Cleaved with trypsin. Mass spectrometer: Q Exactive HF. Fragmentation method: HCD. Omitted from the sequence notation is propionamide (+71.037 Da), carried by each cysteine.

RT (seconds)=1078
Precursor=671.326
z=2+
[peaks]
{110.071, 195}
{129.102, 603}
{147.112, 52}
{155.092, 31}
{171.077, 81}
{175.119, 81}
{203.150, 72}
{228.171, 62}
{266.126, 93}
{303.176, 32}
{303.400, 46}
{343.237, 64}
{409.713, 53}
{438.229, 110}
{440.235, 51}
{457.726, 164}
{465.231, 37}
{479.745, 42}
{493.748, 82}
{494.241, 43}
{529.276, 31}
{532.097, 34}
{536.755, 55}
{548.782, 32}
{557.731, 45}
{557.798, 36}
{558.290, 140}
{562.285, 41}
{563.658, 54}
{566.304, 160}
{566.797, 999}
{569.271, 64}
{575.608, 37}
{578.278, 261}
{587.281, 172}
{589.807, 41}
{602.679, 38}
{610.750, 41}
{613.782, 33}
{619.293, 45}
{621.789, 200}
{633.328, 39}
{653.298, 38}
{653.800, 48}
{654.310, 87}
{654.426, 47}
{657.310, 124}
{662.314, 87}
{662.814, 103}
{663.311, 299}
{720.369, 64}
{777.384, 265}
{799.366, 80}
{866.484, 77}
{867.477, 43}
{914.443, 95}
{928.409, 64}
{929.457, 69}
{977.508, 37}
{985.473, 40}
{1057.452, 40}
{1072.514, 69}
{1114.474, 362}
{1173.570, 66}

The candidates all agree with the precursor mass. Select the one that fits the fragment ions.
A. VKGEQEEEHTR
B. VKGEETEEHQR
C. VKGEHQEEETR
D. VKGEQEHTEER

Answer: B
Tally of matched b and y ions: 7 for A, 10 for B, 7 for C and 7 for D.

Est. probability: 0.99
Assignments:
imm(H): 110.071
y1: 175.119
b2: 228.171
y2: 303.176
y3: 440.235
y4: 569.271
y10++: 621.789
p-H2O++: 662.314
p-NH3++: 662.814
y6: 799.366
y7: 928.409
y8: 1057.452
y9: 1114.474